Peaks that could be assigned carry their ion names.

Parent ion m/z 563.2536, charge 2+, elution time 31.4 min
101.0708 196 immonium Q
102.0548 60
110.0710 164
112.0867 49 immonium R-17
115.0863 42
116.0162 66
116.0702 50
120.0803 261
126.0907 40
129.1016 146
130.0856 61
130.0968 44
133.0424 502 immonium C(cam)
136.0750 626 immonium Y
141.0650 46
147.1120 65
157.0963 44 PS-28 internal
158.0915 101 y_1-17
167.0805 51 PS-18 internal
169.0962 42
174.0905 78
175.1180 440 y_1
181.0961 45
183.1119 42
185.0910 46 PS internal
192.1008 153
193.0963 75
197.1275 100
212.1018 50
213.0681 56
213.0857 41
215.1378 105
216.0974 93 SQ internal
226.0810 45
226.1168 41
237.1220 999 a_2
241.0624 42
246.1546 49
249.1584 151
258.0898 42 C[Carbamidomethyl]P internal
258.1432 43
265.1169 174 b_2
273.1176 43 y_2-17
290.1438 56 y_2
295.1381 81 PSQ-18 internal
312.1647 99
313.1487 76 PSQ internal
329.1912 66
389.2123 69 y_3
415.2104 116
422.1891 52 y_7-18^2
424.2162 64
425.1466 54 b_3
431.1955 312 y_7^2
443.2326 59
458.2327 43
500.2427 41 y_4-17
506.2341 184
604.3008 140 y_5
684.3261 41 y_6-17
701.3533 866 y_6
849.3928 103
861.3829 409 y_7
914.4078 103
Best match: TYC[Carbamidomethyl]PSQVDR [confident]
Chemical formula: C46H72N14O17S
Theoretical neutral mass: 1124.4921 Da
Intensity explained: 65%
Bonds covered: 6 of 8
Protein: Beta'-coat protein (Bma-copb-2, A0A0H5SR49)
Location: 759-767
Protein's organism: Brugia malayi
Observed mass: 1124.493 Da
Residues whose order the peaks leave open: T1-Y2, S5-Q6

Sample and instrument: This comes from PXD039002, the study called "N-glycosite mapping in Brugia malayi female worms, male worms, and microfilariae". Species of origin: Brugia malayi. The proteins were cleaved with trypsin. Data were collected with HCD fragmentation on Q Exactive.